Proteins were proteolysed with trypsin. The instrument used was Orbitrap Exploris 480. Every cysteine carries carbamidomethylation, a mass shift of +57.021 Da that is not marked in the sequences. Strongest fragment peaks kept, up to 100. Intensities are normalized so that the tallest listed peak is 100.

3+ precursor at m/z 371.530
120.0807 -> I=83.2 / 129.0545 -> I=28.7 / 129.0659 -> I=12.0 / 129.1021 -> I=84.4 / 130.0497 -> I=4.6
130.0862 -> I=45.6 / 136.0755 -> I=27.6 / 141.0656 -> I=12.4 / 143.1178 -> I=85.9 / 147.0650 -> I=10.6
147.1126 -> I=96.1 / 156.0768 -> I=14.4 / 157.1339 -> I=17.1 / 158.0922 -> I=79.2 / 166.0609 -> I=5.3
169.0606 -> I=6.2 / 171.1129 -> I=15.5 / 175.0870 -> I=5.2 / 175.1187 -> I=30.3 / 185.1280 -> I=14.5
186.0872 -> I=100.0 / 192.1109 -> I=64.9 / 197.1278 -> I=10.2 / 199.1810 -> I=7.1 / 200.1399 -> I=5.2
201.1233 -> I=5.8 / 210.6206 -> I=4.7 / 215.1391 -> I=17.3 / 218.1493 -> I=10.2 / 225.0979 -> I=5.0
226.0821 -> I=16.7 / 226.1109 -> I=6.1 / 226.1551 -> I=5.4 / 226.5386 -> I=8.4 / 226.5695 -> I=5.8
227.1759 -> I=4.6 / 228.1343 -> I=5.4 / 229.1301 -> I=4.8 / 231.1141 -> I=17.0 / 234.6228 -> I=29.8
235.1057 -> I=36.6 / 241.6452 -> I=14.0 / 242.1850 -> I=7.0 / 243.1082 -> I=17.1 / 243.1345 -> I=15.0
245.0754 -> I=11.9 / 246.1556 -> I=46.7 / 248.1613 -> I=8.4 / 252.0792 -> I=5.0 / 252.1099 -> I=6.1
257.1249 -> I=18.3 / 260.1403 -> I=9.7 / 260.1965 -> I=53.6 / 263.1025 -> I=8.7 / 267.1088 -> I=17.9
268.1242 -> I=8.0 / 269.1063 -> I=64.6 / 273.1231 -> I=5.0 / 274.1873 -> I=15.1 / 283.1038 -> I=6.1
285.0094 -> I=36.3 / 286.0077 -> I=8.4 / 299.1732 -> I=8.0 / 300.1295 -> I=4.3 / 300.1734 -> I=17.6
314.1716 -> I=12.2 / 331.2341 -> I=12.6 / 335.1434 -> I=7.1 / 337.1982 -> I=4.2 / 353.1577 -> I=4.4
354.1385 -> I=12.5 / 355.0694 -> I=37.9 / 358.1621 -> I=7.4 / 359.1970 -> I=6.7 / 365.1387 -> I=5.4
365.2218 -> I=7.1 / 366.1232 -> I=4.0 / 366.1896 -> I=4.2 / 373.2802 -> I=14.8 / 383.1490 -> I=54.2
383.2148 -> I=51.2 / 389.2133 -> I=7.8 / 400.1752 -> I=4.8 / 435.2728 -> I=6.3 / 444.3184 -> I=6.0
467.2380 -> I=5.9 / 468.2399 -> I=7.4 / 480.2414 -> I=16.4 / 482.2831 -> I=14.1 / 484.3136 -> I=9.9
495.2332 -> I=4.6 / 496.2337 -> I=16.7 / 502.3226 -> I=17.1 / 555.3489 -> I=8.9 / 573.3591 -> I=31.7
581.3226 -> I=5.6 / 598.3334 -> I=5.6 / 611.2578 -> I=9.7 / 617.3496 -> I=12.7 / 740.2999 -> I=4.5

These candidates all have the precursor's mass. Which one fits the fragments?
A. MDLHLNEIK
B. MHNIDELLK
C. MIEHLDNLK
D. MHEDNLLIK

B, peptide MHNIDELLK.

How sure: near certain, 99%
Ions assigned: 147.1126 is y(1), 260.1965 is y(2), 373.2802 is y(3), 502.3226 is y(4), 617.3496 is y(5), 269.1063 is b(2), 383.1490 is b(3), 496.2337 is b(4), 611.2578 is b(5), 740.2999 is b(6), 129.1021 is y(1)-H2O, 130.0862 is y(1)-NH3, 242.1850 is y(2)-H2O, 484.3136 is y(4)-H2O, 300.1734 is y(5)-H2O++, 365.1387 is b(3)-H2O, 366.1232 is b(3)-NH3, 468.2399 is a(4), 358.1621 is int IDE